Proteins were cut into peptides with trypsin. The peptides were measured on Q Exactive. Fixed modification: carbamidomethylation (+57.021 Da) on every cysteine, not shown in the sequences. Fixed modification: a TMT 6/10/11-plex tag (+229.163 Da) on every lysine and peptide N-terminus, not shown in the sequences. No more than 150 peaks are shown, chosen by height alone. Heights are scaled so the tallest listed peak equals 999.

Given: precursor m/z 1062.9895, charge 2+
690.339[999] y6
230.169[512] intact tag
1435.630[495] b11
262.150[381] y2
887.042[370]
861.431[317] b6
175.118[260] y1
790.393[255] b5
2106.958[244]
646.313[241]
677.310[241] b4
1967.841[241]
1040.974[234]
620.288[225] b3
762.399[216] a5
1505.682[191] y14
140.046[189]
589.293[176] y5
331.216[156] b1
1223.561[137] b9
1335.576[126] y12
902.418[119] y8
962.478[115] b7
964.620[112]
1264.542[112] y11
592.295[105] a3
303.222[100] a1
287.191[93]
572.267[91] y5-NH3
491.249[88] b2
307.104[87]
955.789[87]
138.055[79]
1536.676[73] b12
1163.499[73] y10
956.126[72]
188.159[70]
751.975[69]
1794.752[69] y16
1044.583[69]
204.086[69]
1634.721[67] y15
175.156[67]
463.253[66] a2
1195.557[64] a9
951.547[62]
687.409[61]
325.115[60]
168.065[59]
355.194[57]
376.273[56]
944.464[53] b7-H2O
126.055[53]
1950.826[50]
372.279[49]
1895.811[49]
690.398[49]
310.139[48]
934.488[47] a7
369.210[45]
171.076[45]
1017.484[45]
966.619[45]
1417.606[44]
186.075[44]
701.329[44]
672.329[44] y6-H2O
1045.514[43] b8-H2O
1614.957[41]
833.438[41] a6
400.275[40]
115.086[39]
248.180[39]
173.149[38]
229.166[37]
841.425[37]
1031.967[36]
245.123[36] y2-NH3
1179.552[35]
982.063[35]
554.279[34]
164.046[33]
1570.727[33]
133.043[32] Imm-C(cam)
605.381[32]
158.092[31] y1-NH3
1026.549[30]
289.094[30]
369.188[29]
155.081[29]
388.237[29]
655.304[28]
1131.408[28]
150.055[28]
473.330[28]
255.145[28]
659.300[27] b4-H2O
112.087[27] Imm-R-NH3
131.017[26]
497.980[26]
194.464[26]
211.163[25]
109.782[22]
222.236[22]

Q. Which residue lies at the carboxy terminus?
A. Arginine, symbol R.

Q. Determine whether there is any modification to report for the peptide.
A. Nope.

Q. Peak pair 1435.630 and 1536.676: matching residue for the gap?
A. The spacing of 101.046 matches threonine (T), whose residue mass is 101.048.

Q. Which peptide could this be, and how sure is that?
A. TCEGLATTCPDTPTESR
Confidence: 99%
Could also be: -

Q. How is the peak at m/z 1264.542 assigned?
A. Peak at m/z 1264.542, assigned y11: the last 11 residues (TTCPDTPTESR), charge 1+.

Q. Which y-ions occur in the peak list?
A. y1, y2, y5, y6, y8, y10, y11, y12, y14, y15 and y16.

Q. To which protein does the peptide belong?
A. F5/8 type C domain-containing protein (NEMVEDRAFT_v1g243632, A7S8T3), residues 47 to 63.

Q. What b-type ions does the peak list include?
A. b1, b2, b3, b4, b5, b6, b7, b9, b11 and b12.